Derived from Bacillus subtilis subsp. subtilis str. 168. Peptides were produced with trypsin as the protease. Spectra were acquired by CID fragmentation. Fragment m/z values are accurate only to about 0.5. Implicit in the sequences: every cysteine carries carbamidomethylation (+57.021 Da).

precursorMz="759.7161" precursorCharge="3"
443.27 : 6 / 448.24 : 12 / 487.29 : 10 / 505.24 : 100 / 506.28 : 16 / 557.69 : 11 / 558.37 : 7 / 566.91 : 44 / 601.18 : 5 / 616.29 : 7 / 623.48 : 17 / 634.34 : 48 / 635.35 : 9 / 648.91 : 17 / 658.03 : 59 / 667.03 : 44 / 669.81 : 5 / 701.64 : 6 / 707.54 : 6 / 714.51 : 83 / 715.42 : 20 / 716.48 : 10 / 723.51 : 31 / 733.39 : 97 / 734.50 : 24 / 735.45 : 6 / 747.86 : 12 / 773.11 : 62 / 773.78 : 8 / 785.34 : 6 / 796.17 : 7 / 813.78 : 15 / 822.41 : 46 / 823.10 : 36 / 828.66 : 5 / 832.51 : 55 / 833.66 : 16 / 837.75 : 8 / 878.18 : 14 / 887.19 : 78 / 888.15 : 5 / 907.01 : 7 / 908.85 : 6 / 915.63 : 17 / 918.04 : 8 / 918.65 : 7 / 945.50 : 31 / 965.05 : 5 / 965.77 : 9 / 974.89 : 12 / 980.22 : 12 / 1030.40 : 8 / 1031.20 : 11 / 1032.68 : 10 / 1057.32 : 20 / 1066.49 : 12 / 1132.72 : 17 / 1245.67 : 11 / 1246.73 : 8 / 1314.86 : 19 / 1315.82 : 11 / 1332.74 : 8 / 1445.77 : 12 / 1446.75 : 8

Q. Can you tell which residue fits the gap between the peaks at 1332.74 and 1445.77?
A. The spacing comes out at 113.03. That corresponds to leucine or isoleucine (L/I), residue mass 113.08.

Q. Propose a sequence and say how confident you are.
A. DDVIDEMASRLSLVVEGETAK, confident

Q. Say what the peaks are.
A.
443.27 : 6 [b4+] / 448.24 : 12 [y4+] / 487.29 : 10 [y5-H2O+ or y14+++] / 505.24 : 100 [y5+] / 506.28 : 16 [y5+ iso1] / 557.69 : 11 [b10-H2O++] / 558.37 : 7 [unknown] / 566.91 : 44 [b10++] / 601.18 : 5 [unknown] / 616.29 : 7 [y6-H2O+] / 623.48 : 17 [b11++] / 634.34 : 48 [y6+] / 635.35 : 9 [y6+ iso1] / 648.91 : 17 [unknown] / 658.03 : 59 [b12-H2O++] / 667.03 : 44 [b12++] / 669.81 : 5 [unknown] / 701.64 : 6 [unknown] / 707.54 : 6 [unknown] / 714.51 : 83 [b13-H2O++] / 715.42 : 20 [unknown] / 716.48 : 10 [unknown] / 723.51 : 31 [b13++] / 733.39 : 97 [y7+] / 734.50 : 24 [y7+ iso1] / 735.45 : 6 [unknown] / 747.86 : 12 [unknown] / 773.11 : 62 [b14++] / 773.78 : 8 [unknown] / 785.34 : 6 [unknown] / 796.17 : 7 [y15++] / 813.78 : 15 [unknown] / 822.41 : 46 [b15++] / 823.10 : 36 [unknown] / 828.66 : 5 [unknown] / 832.51 : 55 [y8+] / 833.66 : 16 [y8+ iso1] / 837.75 : 8 [unknown] / 878.18 : 14 [b16-H2O++] / 887.19 : 78 [b16++] / 888.15 : 5 [unknown] / 907.01 : 7 [unknown] / 908.85 : 6 [unknown] / 915.63 : 17 [b17++] / 918.04 : 8 [y17++] / 918.65 : 7 [unknown] / 945.50 : 31 [y9+] / 965.05 : 5 [unknown] / 965.77 : 9 [y18-H2O++] / 974.89 : 12 [y18++] / 980.22 : 12 [b18++] / 1030.40 : 8 [b19++] / 1031.20 : 11 [unknown] / 1032.68 : 10 [y10+] / 1057.32 : 20 [unknown] / 1066.49 : 12 [b20++] / 1132.72 : 17 [unknown] / 1245.67 : 11 [b11+] / 1246.73 : 8 [b11+ iso1] / 1314.86 : 19 [unknown] / 1315.82 : 11 [unknown] / 1332.74 : 8 [b12+] / 1445.77 : 12 [b13+] / 1446.75 : 8 [b13+ iso1]

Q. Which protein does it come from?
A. ATP phosphoribosyltransferase (hisG, O34520), residues 193 to 213.

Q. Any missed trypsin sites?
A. 1, on the C-terminal side of R10.

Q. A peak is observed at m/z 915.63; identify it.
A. Peak m/z 915.63 -> b17++: the first 17 residues (DDVIDEMASRLSLVVEG), charge 2+.

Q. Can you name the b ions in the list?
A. b4, b10, b11, b12, b13, b14, b15, b16, b17, b18, b19 and b20.